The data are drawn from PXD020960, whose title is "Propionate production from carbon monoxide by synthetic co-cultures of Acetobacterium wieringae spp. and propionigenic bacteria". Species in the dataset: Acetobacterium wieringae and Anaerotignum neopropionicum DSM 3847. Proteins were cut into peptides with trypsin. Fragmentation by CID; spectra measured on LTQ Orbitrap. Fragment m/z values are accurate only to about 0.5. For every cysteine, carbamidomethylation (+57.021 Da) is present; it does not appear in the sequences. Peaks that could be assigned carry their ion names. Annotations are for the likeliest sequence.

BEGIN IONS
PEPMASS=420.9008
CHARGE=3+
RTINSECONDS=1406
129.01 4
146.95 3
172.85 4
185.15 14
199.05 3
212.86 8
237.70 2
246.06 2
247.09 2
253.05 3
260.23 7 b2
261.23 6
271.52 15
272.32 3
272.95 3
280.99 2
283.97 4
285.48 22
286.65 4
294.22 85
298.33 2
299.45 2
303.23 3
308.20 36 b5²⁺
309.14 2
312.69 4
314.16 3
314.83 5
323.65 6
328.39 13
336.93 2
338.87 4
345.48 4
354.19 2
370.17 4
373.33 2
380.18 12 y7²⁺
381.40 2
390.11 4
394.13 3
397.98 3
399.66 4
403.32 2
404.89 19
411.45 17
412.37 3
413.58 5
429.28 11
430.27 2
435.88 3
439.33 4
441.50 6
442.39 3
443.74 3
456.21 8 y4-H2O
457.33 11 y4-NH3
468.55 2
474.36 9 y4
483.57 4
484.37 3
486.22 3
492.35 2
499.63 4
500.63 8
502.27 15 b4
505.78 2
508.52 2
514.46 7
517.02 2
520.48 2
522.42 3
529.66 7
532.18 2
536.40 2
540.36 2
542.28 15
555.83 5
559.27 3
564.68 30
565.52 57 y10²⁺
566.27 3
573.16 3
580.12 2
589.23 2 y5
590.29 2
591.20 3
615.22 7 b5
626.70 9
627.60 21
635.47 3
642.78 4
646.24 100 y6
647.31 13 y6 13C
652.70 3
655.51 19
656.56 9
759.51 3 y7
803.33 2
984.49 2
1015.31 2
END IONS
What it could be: {"MKELIGDEVVK": "99%"}
Elemental formula: C55H97N13O18S
Precursor mass error: +0.8 ppm
Cleavages seen: 6 of 10
Protein: Chaperone protein HtpG (htpG, A0A1F2PP15)
Location: 522-532
Organism: Acetobacterium wieringae
Residues the ladder does not order: E3-L4, E8-K11